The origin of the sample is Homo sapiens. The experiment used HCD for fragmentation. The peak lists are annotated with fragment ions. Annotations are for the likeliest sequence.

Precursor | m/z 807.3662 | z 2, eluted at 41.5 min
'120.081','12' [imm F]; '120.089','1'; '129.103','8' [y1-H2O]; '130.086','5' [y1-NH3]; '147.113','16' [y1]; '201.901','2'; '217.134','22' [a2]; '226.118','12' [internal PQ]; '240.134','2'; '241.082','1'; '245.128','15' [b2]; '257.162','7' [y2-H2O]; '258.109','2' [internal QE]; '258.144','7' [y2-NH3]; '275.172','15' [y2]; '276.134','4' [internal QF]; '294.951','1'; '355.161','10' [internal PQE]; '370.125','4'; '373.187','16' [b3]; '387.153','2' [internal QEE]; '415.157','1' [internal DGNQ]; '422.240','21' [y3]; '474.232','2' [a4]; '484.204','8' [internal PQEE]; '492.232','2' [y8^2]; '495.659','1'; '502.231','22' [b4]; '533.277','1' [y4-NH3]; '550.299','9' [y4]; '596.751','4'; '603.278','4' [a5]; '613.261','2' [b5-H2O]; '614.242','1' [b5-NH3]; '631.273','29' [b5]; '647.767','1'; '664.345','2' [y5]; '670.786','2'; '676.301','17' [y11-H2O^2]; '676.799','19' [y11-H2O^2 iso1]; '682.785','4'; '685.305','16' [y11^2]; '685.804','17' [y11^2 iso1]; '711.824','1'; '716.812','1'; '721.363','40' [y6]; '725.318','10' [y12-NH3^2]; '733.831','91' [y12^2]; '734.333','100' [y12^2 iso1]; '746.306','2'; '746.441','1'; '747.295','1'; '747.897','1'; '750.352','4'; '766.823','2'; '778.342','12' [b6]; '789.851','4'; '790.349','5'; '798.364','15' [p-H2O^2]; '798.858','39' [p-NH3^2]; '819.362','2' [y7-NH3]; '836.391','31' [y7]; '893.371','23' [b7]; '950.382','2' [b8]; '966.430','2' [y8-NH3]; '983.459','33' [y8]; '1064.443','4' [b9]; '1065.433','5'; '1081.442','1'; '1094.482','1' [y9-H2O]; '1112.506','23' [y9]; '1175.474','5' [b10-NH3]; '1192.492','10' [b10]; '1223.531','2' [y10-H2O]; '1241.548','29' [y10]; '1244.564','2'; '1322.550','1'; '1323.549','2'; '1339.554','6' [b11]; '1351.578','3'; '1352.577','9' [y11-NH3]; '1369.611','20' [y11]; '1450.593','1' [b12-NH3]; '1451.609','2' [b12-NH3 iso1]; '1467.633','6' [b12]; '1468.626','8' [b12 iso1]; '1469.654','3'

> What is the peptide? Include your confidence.
FPQEEFDGNQFQK
Probability: 0.99

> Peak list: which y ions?
y1, y2, y3, y4, y5, y6, y7, y8, y9, y10, y11 and y12.